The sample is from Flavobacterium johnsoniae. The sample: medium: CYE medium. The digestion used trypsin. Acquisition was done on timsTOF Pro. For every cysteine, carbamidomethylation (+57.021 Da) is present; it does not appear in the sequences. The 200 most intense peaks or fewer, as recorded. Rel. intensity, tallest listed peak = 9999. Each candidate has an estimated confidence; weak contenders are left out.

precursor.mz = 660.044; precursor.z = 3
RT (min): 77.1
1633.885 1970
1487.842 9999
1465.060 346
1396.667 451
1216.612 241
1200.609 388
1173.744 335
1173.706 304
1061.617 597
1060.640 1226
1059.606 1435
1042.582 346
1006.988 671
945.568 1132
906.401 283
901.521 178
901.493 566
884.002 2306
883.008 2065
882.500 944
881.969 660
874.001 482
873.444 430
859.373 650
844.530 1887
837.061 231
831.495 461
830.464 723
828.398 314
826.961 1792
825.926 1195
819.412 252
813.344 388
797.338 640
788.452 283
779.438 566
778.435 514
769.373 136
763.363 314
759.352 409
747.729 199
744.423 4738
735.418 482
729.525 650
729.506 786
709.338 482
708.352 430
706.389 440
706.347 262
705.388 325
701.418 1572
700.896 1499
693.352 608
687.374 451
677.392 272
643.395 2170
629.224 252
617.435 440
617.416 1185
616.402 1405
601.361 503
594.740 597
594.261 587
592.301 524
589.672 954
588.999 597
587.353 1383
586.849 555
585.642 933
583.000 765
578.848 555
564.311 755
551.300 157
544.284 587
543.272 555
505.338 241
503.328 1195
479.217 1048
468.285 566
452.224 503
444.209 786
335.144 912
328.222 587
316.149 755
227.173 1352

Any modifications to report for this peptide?
No modifications to list.

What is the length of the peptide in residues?
The peptide is 17 residues long.

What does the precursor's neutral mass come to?
Result 1977.110 Da; calc: (m/z − 1.00728) × 3.

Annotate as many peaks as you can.
503.328 = y4, 616.402 = y5, 729.506 = y6, 844.530 = y7, 945.568 = y8, 1059.606 = y9, 586.849 = y10 2+, 643.395 = y11 2+, 700.896 = y12 2+, 1487.842 = y13, 744.423 = y13 2+, 882.500 = y15 2+, 328.222 = b3, 693.352 = b6, 1042.582 = y9-NH3, 735.418 = y13-H2O 2+, 1633.885 = y14-NH3, 874.001 = y15-NH3 2+, 901.493 = b8-H2O, 227.173 = int LI, 316.149 = int SDL, 444.209 = int INTD

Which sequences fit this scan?
TLIYSDLINTDILSIKR, 99%